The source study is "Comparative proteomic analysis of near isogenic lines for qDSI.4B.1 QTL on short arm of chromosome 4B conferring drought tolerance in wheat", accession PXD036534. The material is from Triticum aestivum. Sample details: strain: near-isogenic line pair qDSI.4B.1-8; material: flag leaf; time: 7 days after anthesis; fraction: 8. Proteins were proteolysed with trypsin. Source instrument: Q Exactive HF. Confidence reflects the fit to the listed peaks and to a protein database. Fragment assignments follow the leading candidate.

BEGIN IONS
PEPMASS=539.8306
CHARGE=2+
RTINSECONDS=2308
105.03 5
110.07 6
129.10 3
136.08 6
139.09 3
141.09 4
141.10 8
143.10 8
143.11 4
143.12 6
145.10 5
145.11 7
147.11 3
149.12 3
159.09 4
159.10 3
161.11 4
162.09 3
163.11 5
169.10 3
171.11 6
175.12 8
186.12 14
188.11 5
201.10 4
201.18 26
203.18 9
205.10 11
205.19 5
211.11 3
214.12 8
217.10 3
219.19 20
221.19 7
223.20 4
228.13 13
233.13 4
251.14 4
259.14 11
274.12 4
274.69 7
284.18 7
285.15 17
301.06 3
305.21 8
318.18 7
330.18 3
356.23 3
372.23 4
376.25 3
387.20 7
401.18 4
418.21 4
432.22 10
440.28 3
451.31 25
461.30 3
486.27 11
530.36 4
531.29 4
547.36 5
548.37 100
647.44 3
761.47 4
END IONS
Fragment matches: 205.10 [b2], 285.15 [internal GIN], 305.21 [whole tag], 318.18 [b3], 432.22 [b4], 451.31 [y1], 530.36 [y2-H2O], 531.29 [b5], 548.37 [y2], 647.44 [y3], 761.47 [y4]
Ranking:
#1 FGINVPK(itraq8) (0.95)
Mods: an iTRAQ 8-plex tag on K7; Monoisotopic mass: 1077.6489 Da; Precursor error: -2.1 ppm; Intensity explained: 38%; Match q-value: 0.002; Residues whose order the peaks leave open: F1-G2